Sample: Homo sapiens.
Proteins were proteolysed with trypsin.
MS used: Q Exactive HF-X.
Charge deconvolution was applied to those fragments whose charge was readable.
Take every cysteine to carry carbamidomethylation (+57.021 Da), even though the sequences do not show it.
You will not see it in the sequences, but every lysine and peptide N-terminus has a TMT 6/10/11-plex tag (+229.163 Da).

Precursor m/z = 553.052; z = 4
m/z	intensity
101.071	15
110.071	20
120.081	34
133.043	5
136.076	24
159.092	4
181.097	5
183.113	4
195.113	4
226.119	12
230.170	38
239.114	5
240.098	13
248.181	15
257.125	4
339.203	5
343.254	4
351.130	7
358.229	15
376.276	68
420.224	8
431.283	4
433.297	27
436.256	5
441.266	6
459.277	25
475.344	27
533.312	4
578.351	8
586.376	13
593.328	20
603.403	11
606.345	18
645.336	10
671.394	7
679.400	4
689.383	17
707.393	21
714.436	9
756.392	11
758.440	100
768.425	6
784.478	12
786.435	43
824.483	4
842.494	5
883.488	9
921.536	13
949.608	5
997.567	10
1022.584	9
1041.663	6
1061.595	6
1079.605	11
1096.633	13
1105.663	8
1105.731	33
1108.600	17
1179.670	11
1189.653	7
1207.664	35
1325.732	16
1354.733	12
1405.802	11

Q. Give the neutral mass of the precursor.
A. First m/z − 1.00728, then × 4: 2208.179 Da.

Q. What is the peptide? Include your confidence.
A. IAAEGIHTGQFVYCGK
Estimated confidence: very strong, 99%

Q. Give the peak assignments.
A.
m/z 376.276: y1
m/z 230.170: cleaved tag
m/z 1207.664: b10
m/z 120.081: imm. F
m/z 433.297: y2
m/z 136.076: imm. Y
m/z 110.071: imm. H
m/z 593.328: y3
m/z 101.071: imm. Q
m/z 921.536: b7
m/z 784.478: b6
m/z 1354.733: b11
m/z 1079.605: b9
m/z 756.392: y4
m/z 1179.670: a10
m/z 1022.584: b8
m/z 1189.653: b10-H2O
m/z 671.394: b5
m/z 1061.595: b9-H2O
m/z 133.043: imm. C(cam)
m/z 343.254: b1